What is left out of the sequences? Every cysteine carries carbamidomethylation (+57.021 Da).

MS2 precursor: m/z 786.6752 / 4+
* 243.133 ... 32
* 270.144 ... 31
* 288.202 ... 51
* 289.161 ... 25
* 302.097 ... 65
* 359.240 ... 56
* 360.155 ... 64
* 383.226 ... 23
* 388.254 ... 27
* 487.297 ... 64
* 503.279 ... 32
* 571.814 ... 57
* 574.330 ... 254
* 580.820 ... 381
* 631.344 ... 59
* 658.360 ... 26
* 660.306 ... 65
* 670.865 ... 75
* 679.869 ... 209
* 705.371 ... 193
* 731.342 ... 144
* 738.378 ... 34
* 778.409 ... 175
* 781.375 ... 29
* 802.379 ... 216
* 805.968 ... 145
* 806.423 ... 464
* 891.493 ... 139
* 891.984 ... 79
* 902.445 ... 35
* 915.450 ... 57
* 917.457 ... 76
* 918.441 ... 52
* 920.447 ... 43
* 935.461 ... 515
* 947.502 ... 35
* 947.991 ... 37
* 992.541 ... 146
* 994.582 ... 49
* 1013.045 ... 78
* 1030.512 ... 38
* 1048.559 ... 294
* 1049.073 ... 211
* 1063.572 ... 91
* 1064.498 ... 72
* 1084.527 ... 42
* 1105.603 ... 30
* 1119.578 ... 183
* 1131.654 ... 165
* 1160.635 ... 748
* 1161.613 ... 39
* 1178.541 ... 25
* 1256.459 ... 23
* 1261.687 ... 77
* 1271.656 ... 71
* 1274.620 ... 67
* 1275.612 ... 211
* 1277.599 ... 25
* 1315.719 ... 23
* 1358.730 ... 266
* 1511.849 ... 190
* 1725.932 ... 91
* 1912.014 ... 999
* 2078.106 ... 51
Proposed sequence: KPLGSPTSLLHPSPVVN(+0.98)GEIAIETMSQALR (fairly confident)
Elemental formula: C138H231N37O44S
Error: +0.7 ppm
Intensity explained: 60%
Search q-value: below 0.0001
Source protein: Uncharacterized protein (SMACR_04373, A0A8S8ZHL8)
Species: Sordaria macrospora
Measured neutral mass: 3142.672 Da
Order not shown by the fragments: K1-L10, P12-S13, P14-V15, L29-R30
Fragment ions: b19+ at 1912.014, b23-H2O++ at 1160.635, y8+ at 935.461, y7+ at 806.423, y9+ at 1048.559, y5+ at 574.330, y6+ at 705.371, b15+ at 1511.849, y10+ at 1119.578, b11+ at 1131.654, b16++ at 805.968, b17+ at 1725.932, b18++ at 891.984, b20++ at 1013.045, y8-H2O+ at 917.457, internal N(+0.98)GE at 302.097, y4+ at 487.297, y3+ at 359.240, y8-NH3+ at 918.441, b21-H2O+ at 2078.106, y2+ at 288.202, b10+ at 994.582, b19-NH3++ at 947.991, b19-H2O++ at 947.502, internal EI at 243.133, b13++ at 658.360, b13+ at 1315.719, internal SPVV at 383.226

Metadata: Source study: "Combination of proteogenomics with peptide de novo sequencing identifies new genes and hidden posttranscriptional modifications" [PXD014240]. The material is from Sordaria macrospora. Recorded for this sample: strain: R19027 (wild type); genotype: wild type; genome: PRJNA391581; material: mycelium; time: 7 days; medium: BMM liquid medium; method: trypsin digestion, pH 8. Cleaved with trypsin.